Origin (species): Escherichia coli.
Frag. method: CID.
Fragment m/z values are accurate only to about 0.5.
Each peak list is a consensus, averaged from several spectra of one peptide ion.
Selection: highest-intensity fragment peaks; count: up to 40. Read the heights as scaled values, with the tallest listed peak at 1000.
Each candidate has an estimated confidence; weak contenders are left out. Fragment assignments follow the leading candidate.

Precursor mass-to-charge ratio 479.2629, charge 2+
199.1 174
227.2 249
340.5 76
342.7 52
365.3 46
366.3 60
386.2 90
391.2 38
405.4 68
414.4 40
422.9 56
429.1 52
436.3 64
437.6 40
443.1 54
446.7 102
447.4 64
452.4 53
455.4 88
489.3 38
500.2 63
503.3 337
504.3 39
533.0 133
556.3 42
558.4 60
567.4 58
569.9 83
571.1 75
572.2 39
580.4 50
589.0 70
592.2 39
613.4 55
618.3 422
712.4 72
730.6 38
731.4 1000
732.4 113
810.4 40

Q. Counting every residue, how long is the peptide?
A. A total of 8 residues.

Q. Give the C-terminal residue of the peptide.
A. Arginine, written R.

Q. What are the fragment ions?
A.
* 503.3 = y4
* 618.3 = y5 +D
* 731.4 = y6 +I
* 366.3 = y6++
* 422.9 = y7++ +L
* 227.2 = b2 +LL
* 455.4 = b4 +ID
* 712.4 = b6 +PC(cam)
* 199.1 = a2
* 504.3 = y4 M+1
* 732.4 = y6 M+1

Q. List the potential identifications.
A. LLIDPC(cam)AR
Match confidence: very strong

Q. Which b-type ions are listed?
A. b2, b4 and b6.

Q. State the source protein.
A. Glycogen debranching enzyme (glgX, P15067), residues 91 to 98.